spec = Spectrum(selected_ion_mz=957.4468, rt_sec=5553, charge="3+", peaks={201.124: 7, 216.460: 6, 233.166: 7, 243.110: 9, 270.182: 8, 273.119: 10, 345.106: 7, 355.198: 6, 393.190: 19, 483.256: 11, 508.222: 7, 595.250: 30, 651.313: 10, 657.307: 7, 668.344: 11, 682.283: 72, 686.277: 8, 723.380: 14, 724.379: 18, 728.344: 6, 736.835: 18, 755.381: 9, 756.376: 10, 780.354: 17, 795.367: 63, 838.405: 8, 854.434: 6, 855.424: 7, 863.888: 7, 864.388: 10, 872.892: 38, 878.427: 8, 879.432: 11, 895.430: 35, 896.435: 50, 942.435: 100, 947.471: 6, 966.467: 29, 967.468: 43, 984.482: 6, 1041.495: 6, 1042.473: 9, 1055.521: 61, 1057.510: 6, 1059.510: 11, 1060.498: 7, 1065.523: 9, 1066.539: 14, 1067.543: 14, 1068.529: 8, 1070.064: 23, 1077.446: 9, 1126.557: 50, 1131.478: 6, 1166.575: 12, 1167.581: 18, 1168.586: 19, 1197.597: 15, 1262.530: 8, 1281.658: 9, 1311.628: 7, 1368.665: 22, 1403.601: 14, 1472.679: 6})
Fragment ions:
393.190 → y3 +MSR
508.222 → y4 +D
595.250 → y5 +S
682.283 → y6 +S
795.367 → y7 +L
942.435 → y8 +F
1055.521 → y9 +L
1126.557 → y10 +A
1197.597 → y11 +A
1311.628 → y12 +N
1368.665 → y13 +G
273.119 → b3 +ANS
483.256 → b5 +PL
668.344 → b7 +GQ
1059.510 → b10 +DLY
1403.601 → b13 +NDD
651.313 → b7-NH3
878.427 → b9-H2O
1041.495 → b10-H2O
1042.473 → b10-NH3
201.124 → internal-LS
243.110 → internal-GNA
345.106 → internal-NDD
355.198 → internal-SPLG
Candidate sequences: {"ANSPLGQDLYNDDVGNAALFLSSDMSR": "99%"}
Mods: none | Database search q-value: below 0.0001 | Source protein: Enoyl-(Acyl carrier protein) reductase (Esi_0036_0144, D8LLF7) | Location: 308-334 | Neutral mass: 2869.319 Da | Order not fixed by the main ion series: A1-S3, P4-L5, G6-Q7, D8-Y10, N11-D13, M25-R27

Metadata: The sample comes from Ectocarpus siliculosus. Proteolysis was carried out with trypsin. Spectra were acquired by HCD fragmentation; the instrument was Q Exactive HF-X.